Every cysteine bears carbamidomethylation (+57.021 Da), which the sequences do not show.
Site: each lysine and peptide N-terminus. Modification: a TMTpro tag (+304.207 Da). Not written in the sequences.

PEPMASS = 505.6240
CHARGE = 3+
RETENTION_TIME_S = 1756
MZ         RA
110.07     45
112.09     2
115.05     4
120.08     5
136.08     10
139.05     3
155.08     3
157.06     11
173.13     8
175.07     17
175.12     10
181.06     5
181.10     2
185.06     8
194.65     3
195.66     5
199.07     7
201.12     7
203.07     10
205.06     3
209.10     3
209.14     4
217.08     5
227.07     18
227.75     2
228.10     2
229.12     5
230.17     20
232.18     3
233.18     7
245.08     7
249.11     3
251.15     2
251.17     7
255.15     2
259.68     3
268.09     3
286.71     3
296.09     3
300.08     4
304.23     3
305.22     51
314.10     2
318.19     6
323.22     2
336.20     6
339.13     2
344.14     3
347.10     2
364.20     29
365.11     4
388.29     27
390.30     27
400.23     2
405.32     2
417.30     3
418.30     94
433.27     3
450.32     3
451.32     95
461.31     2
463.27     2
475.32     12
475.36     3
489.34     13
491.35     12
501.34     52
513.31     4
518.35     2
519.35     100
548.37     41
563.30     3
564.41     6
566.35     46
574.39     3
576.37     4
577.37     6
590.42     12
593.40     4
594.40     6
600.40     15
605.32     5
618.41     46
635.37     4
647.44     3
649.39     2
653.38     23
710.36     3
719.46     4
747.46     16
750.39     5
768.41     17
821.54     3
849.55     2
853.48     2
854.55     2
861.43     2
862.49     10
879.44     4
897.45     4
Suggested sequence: ITVEDSDK (secure, 99%)
Modifications: only the fixed ones
Theoretical neutral mass: 1513.8485 Da
Intensity explained: 64%
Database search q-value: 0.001
Species: Homo sapiens
Observed mass: 1513.850 Da
Order not fixed by the main ion series: none
Labelled peaks: y1 at 451.32, y2 at 566.35, y3 at 653.38, y4 at 768.41, y5 at 897.45, b1 at 418.30, b2 at 519.35, b3 at 618.41, b4 at 747.46, b5 at 862.49, y3-H2O at 635.37, y3-H2O++ at 318.19, y4-H2O at 750.39, y5-H2O at 879.44, b2-H2O at 501.34, b3-H2O at 600.40, a1 at 390.30, a2 at 491.35, a3 at 590.42, a4 at 719.46, internal TV-CO at 173.13, internal DS-CO at 175.07, internal DS-H2O at 185.06, internal TV at 201.12, internal DS at 203.07, internal ED-CO at 217.08, internal ED-H2O at 227.07, internal VE at 229.12, internal ED at 245.08, internal VED at 344.14, intact tag at 305.22

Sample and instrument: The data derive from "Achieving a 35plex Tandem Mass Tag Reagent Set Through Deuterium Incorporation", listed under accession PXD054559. The sample material stems from Homo sapiens. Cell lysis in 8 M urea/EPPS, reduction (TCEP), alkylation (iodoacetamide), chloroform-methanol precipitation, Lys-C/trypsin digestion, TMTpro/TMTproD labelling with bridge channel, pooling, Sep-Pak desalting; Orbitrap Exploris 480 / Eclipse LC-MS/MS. Sample conditions: material: cells. The protease here was trypsin. Which fragmentation method? HCD.